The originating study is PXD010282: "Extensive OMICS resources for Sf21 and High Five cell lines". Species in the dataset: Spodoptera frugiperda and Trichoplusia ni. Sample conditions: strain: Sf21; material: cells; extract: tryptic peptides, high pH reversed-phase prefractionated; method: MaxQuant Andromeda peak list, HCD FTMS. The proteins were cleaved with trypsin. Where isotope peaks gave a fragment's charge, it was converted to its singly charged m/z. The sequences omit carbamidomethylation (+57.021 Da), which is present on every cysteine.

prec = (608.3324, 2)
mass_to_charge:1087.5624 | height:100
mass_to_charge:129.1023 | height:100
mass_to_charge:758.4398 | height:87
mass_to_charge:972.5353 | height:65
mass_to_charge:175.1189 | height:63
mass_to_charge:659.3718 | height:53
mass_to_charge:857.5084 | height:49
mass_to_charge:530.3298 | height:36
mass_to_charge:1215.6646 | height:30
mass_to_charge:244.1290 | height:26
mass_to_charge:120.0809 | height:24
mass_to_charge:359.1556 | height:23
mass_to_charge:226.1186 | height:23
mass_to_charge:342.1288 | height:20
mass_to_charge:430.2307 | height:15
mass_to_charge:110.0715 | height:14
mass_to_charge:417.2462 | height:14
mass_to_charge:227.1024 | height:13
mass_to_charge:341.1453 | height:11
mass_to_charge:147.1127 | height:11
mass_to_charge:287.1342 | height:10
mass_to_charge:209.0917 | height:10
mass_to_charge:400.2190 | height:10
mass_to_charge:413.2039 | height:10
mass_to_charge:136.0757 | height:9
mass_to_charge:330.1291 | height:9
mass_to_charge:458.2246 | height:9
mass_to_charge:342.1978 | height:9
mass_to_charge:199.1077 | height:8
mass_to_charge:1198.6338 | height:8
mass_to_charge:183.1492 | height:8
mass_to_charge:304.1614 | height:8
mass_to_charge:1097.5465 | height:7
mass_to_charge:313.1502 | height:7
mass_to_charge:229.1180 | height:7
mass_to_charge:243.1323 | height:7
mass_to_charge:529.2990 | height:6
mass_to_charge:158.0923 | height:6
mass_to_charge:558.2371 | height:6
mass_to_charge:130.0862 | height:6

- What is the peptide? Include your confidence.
  KDDVVEILER
Match probability: 99%

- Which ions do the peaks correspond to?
  175.1189	y1
304.1614	y2
417.2462	y3
530.3298	y4
659.3718	y5
758.4398	y6
857.5084	y7
972.5353	y8
1087.5624	y9
244.1290	b2
359.1556	b3
458.2246	b4
158.0923	y1-NH3
287.1342	y2-NH3
226.1186	b2-H2O
227.1024	b2-NH3
341.1453	b3-H2O
342.1288	b3-NH3
430.2307	a4
1215.6646	parent
229.1180	internal-VE
243.1323	internal-EI
330.1291	internal-DDV